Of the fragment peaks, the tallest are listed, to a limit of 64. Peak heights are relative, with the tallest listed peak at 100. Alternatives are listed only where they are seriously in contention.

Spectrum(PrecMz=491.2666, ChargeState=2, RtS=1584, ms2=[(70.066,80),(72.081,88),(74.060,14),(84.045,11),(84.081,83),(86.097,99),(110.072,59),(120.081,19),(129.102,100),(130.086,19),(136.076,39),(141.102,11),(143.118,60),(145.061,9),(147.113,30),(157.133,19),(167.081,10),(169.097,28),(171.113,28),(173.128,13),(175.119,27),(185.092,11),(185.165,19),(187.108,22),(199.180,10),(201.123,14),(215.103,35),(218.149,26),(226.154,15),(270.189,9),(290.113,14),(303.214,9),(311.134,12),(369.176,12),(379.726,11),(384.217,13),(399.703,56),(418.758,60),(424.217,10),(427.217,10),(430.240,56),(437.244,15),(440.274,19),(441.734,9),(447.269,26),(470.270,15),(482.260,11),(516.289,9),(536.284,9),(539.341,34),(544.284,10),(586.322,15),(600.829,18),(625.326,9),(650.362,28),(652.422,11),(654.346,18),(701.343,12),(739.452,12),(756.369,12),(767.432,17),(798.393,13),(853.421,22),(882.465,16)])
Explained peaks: 72.081 (Imm-V); 84.045 (Imm-E-18); 84.081 (Imm-K-17); 86.097 (Imm-L/I); 129.102 (y1-18); 130.086 (y1-17); 136.076 (Imm-Y); 147.113 (y1); 187.108 (a2); 215.103 (b2); 384.217 (y6^2); 441.734 (y7^2); 482.260 (p-18^2); 654.346 (y5); 767.432 (y6); 882.465 (y7)
Suggested sequence: VDLSEKYK
Probability: 98%
Monoisotopic mass: 980.5179 Da
Matched intensity: 38%
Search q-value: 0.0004

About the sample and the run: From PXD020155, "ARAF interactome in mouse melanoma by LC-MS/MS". This sample is of Mus musculus origin. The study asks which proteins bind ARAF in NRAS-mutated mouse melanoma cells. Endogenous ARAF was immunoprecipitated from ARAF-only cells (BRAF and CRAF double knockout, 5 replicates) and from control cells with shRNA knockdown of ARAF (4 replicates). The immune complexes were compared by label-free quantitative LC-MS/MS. Experimental condition: strain: NRAS-mutated mouse melanoma cells; material: cultured melanoma cells; medium: HAM F-12 with 10% fetal bovine serum; extract: anti-ARAF immunoprecipitation, on-bead tryptic digest. Enzymatic digestion was performed using trypsin. For these measurements the instrument was Q Exactive HF-X and fragmentation was done by HCD.